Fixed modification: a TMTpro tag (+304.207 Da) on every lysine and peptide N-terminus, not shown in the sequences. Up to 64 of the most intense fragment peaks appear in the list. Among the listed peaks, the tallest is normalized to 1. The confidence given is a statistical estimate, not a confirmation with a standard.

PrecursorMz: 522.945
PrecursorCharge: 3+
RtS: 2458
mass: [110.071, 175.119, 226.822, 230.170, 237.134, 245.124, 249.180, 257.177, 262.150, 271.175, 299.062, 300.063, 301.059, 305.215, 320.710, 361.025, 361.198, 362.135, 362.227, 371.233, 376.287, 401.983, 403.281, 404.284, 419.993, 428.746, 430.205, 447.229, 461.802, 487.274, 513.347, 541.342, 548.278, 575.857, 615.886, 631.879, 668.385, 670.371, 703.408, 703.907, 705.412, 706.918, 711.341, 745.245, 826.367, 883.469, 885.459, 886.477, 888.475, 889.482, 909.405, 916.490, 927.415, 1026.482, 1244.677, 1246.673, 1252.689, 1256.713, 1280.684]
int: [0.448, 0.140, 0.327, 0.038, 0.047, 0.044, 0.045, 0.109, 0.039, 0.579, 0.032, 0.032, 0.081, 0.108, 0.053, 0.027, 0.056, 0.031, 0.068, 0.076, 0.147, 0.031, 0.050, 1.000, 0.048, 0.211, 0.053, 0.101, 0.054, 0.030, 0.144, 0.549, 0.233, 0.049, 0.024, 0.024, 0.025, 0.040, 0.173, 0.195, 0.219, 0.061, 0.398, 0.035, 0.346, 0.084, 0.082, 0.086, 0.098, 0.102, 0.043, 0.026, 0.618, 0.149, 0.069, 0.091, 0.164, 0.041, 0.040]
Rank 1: VHVTDYTNASR
Reliability: firm, 99%
Modified residues: only the fixed ones
Chemical formula: C61[13C]7H108N18[15N]2O22
Theoretical neutral mass: 1565.8123 Da
Precursor neutral mass: 1565.813 Da
Residues whose order the peaks leave open: N8-A9
Fragment matches:
m/z 175.119: y(1)
m/z 262.150: y(2)
m/z 447.229: y(4)
m/z 548.278: y(5)
m/z 711.341: y(6)
m/z 826.367: y(7)
m/z 927.415: y(8)
m/z 1026.482: y(9)
m/z 404.284: b(1)
m/z 541.342: b(2)
m/z 271.175: b(2)²⁺
m/z 320.710: b(3)²⁺
m/z 371.233: b(4)²⁺
m/z 428.746: b(5)²⁺
m/z 245.124: y(2)-NH3
m/z 430.205: y(4)-NH3
m/z 909.405: y(8)-H2O
m/z 362.227: b(4)-H2O²⁺
m/z 376.287: a(1)
m/z 513.347: a(2)
m/z 237.134: int(HV)
m/z 110.071: imm H
m/z 305.215: cleaved tag

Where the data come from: The digest was prepared with trypsin. Instrument: Orbitrap Fusion Lumos.